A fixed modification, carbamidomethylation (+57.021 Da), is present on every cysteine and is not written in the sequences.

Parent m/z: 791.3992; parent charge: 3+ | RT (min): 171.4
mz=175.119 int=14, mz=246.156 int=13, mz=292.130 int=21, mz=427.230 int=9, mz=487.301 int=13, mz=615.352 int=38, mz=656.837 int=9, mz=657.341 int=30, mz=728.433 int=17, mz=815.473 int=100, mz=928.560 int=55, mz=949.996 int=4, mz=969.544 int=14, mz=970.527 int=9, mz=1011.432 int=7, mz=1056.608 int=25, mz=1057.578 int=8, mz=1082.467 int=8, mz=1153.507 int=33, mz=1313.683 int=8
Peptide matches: {"LAQNPQDDEAAYQLSIQQLAR": "99%"}
Modifications: none
Precursor error: -0.4 ppm
Explained intensity: 81%
Backbone bonds with an ion: 12 of 20
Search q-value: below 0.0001
Labelled peaks:
mz,ion
815.473,y7
928.560,y8
615.352,y5
1153.507,b11
1056.608,y9
292.130,internal YQ
728.433,y6
175.119,y1
246.156,y2
487.301,y4
427.230,b4
1082.467,b10
1011.432,b9

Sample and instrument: In terms of species, the sample is from Pseudomonas putida KT2440. The sample: strain: PaW85 (KT2440 isogenic); material: whole cells; genotype: wild type; medium: M9 glucose + casamino acids; time: mid-log phase. The proteins had been digested by trypsin. The measurements were made on LTQ Orbitrap XL.